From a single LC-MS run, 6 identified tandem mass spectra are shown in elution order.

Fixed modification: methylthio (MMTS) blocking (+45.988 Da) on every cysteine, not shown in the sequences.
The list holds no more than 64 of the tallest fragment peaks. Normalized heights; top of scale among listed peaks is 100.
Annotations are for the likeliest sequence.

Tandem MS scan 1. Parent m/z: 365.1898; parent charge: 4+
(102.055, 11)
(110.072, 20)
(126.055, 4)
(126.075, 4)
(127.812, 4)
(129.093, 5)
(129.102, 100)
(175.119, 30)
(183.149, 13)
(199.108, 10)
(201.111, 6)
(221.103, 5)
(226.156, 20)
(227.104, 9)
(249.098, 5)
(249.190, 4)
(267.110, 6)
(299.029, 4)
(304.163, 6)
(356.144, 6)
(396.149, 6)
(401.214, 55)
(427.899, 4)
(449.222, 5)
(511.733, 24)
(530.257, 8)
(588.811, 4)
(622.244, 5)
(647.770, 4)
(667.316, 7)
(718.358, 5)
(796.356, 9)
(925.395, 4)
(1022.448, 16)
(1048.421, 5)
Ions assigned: imm(E) = 102.055; imm(H) = 110.072; y1 = 175.119; a2 = 183.149; int. PE-28 = 199.108; y3(2+) = 201.111; int. PK = 226.156; int. PE = 227.104; int. EH-18 = 249.098; int. EH = 267.110; y2 = 304.163; int. PEE = 356.144; int. EEH = 396.149; y3 = 401.214; y8(2+) = 511.733; y4 = 530.257; int. PEEHE = 622.244; y5 = 667.316; y6 = 796.356; y7 = 925.395; y8 = 1022.448
ID: LPPKPEEHEPER
Confidence: 0.99
Modifications: none
Backbone bonds with an ion: 8 of 11

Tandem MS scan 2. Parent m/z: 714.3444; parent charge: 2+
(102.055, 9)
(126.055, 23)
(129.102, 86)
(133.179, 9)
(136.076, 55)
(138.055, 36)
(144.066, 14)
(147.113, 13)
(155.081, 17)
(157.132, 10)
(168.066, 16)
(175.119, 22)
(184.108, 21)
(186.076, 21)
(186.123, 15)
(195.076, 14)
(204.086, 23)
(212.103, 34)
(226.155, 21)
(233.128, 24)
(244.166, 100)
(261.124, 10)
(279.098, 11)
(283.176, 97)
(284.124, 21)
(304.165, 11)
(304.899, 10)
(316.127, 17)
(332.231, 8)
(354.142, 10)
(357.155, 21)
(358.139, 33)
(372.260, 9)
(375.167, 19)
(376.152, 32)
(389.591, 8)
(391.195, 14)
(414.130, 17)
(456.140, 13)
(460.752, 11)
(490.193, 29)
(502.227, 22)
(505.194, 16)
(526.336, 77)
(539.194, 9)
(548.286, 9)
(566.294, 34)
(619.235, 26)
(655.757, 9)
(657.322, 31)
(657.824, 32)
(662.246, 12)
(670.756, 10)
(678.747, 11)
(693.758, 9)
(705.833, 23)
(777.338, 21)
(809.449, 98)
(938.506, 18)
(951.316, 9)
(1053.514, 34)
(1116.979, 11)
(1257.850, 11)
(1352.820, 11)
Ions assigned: imm(E) = 102.055; y1-18 = 129.102; imm(Y) = 136.076; y1 = 147.113; int. PG = 155.081; a2 = 184.108; int. GK = 186.123; b2-17 = 195.076; b2 = 212.103; y2-18 = 226.155; int. PY-28 = 233.128; y2 = 244.166; int. PY = 261.124; int. YD = 279.098; int. PGK = 283.176; int. EPG = 284.124; b3-18 = 357.155; b3-17 = 358.139; y3 = 372.260; b3 = 375.167; int. PYD = 376.152; b4 = 490.193; int. PYDE = 505.194; y5 = 526.336; int. PGEPGK = 566.294; b5 = 619.235; y12(2+) = 657.322; y12(2+) 13C = 657.824; p-17(2+) = 705.833; y8 = 809.449; y10 = 1053.514
ID: NPYDEPGEPGKPK
Confidence: 0.99
Modifications: none
Backbone bonds with an ion: 9 of 12

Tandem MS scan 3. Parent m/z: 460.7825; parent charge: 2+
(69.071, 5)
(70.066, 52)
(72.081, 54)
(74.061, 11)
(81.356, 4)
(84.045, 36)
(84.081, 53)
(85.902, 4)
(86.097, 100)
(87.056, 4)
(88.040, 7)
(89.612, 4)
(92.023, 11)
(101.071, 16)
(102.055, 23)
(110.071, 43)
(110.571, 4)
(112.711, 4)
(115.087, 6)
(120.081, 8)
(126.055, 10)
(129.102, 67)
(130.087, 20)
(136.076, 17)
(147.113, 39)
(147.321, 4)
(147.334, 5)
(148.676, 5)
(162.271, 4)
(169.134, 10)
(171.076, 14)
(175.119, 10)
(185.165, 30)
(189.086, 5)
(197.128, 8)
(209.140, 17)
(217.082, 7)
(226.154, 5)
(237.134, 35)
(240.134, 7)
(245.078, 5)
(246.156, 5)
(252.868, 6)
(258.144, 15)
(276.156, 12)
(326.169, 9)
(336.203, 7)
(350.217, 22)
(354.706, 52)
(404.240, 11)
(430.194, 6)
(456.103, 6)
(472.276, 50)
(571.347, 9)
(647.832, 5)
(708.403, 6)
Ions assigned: imm(P) = 70.066; imm(V) = 72.081; imm(E-18) = 84.045; imm(K-17) = 84.081; imm(L/I) = 86.097; imm(E) = 102.055; imm(H) = 110.071; y1-18 = 129.102; y1-17 = 130.087; y1 = 147.113; int. VP-28 = 169.134; a2 = 185.165; int. VP = 197.128; int. VH-28 = 209.140; int. VH = 237.134; y2-18 = 258.144; y2 = 276.156; int. PVE = 326.169; int. VHV = 336.203; b3 = 350.217; y6(2+) = 354.706; y7(2+) = 404.240; y4 = 472.276; y5 = 571.347; y6 = 708.403
ID: IVHVPVEK
Confidence: 0.99
Modifications: none
Backbone bonds with an ion: 6 of 7

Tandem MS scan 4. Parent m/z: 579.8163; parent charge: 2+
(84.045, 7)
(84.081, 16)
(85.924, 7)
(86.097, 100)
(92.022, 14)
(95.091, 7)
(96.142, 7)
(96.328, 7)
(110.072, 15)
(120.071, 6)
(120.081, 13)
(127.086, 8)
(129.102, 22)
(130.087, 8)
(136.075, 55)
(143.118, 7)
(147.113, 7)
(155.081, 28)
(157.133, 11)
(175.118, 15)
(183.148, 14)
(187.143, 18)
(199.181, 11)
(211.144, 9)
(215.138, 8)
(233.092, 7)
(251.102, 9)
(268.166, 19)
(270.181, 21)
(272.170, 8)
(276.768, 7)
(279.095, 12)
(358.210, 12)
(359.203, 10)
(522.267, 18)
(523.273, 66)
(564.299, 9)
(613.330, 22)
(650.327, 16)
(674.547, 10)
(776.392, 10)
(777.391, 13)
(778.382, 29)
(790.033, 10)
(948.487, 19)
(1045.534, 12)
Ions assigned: imm(Q-17) = 84.045; imm(L/I) = 86.097; int. PG-28 = 127.086; imm(Y) = 136.075; int. PG = 155.081; y1 = 175.118; a2 = 183.148; b2 = 211.144; int. YS-18 = 233.092; int. YS = 251.102; b3 = 268.166; y2 = 272.170; y3 = 359.203; y4 = 522.267; y9(2+) = 523.273; y5 = 650.327; y6 = 778.382; y8 = 948.487; y9 = 1045.534
ID: LPGLQQYSPR
Confidence: 0.99
Modifications: none
Backbone bonds with an ion: 9 of 9

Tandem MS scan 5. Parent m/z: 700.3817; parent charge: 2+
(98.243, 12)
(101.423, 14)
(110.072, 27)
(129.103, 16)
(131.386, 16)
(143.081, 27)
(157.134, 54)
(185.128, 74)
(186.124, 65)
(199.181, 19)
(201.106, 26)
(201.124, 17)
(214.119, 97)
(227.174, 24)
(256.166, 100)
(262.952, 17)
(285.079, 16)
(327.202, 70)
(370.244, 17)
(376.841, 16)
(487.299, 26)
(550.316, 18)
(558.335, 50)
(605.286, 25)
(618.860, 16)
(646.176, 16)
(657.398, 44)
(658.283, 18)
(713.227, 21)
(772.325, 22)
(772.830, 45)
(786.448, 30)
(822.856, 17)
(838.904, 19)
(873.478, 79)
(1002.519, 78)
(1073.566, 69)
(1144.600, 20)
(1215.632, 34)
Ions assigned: y1-18 = 129.103; a2 = 157.134; b2 = 185.128; int. AAA = 214.119; b3 = 256.166; b4 = 327.202; y10 = 1002.519; y11 = 1073.566; y12 = 1144.600; y13 = 1215.632
ID: ALAAANAELAAASQK
Confidence: 0.90
Modifications: none
Backbone bonds with an ion: 4 of 14

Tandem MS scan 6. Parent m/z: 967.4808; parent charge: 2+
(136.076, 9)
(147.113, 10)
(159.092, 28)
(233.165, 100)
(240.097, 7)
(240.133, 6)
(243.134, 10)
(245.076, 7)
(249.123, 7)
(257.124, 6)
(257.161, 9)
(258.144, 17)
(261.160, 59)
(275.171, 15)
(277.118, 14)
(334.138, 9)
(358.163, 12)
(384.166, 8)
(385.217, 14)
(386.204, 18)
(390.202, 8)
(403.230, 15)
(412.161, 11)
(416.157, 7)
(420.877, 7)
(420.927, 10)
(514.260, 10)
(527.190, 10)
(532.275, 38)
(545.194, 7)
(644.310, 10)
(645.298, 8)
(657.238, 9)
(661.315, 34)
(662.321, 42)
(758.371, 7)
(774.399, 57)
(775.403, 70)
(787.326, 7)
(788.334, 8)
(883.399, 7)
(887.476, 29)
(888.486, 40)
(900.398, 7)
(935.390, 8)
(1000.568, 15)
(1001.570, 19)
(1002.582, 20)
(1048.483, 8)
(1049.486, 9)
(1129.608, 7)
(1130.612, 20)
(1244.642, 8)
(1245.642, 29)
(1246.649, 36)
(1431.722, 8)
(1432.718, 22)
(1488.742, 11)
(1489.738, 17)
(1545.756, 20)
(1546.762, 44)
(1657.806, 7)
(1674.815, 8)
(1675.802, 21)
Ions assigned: y1 = 147.113; imm(W) = 159.092; a2 = 233.165; int. EL = 243.134; int. DE = 245.076; int. FE-28 = 249.123; int. QQ = 257.124; y2-18 = 257.161; y2-17 = 258.144; b2 = 261.160; y2 = 275.171; int. FE = 277.118; int. FEG = 334.138; int. DEL = 358.163; y3-18 = 385.217; y3-17 = 386.204; b3 = 390.202; y3 = 403.230; int. GGWD = 416.157; y4-18 = 514.260; y4 = 532.275; y5 = 661.315; y6 = 774.399; y7 = 887.476; y8 = 1000.568; y8 13C = 1001.570; y8 13C2 = 1002.582; y9 = 1129.608; y10 = 1244.642
ID: LFEGGWDELILEEQQK
Confidence: 0.99
Modifications: none
Backbone bonds with an ion: 12 of 15

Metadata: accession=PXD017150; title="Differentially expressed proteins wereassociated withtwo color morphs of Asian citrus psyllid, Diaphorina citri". Species: Diaphorina citri. Whole psyllids cryoground, TCA/acetone precipitation, urea/TEAB resuspension, DTT reduction, MMTS alkylation, trypsin digestion, MCX SPE cleanup; LC-MS/MS on a Q Exactive. Proteolytic enzyme: trypsin. Data were collected on Q Exactive.